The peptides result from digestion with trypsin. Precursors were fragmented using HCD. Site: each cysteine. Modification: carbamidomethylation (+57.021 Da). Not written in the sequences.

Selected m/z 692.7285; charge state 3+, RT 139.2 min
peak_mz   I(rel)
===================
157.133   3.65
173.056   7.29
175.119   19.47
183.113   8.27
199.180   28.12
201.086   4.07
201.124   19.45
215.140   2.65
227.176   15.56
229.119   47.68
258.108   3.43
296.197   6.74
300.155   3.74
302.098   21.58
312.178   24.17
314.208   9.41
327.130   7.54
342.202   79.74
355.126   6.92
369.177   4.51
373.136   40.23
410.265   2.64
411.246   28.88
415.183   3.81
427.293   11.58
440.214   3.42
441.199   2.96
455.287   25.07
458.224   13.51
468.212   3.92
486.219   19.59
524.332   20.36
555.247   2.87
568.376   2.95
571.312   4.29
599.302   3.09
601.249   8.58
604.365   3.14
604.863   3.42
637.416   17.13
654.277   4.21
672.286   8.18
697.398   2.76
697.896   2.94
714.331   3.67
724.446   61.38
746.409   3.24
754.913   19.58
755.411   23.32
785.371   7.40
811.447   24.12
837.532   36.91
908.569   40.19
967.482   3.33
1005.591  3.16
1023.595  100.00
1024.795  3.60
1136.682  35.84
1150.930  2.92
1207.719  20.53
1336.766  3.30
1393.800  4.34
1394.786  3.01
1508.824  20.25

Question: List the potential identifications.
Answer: {"LDILIN[Deamidated]GEAIDALSLIVHR": "99%"}

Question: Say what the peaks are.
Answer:
mz,ion
173.056,int. N[Deamidated]G
175.119,y1
199.180,int. IL-CO
201.086,int. EA
201.124,a2
227.176,int. IL
229.119,b2
258.108,int. GEA
300.155,int. AID
302.098,int. N[Deamidated]GE
312.178,y2
314.208,a3
342.202,b3
373.136,int. N[Deamidated]GEA
410.265,y7-H2O++
411.246,y3
415.183,int. IN[Deamidated]GE
427.293,a4
455.287,b4
524.332,y4
568.376,b5
604.365,y11++
604.863,y11++ isotope
637.416,y5
697.398,y13++
697.896,y13++ isotope
724.446,y6
754.913,y14++
755.411,y14++ isotope
811.447,y15++
837.532,y7
908.569,y8
1005.591,y9-H2O
1023.595,y9
1136.682,y10
1207.719,y11
1336.766,y12
1393.800,y13
1508.824,y14

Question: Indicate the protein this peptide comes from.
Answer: Elongation factor 4 (lepA, P60930, Bdellovibrio bacteriovorus), residues 486 to 504.

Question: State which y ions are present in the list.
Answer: y1, y2, y3, y4, y5, y6, y7, y8, y9, y10, y11, y12, y13, y14 and y15.

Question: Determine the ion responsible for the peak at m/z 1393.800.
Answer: That's y13 at m/z 1393.800, in other words the last 13 residues (GEAIDALSLIVHR), charge 1+.

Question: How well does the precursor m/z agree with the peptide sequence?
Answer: The mass error is +0.5 ppm, as the calculated m/z is 692.7282.